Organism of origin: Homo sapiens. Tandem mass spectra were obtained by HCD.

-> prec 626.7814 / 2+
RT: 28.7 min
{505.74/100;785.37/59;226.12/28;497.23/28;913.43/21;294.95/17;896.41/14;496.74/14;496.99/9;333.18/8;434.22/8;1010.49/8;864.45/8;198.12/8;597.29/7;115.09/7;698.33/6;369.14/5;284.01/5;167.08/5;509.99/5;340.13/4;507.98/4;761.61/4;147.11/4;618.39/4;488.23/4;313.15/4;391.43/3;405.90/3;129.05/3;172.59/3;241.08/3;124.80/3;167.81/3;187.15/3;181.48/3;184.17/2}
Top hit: (pyro)-QMPQSTYTGEK
Assignment confidence: 99%
Not ruled out: none
Chemical formula: C53H81N13O20S | Error: +3.3 ppm | Source protein: Zinc finger protein 670 (ZNF670, Q9BS34) | Position in protein: 185-195 | Neutral mass: 1251.548 Da
Labelled peaks:
505.74 y9^2+
785.37 y7
226.12 internal-PQ
497.23 y9-NH3^2+
913.43 y8
896.41 y8-NH3
496.74 y9-H2O^2+
333.18 y3
434.22 y4
1010.49 y9
198.12 internal-PQ-CO
597.29 y5
698.33 y6
340.13 b3
147.11 y1
313.15 internal-PQS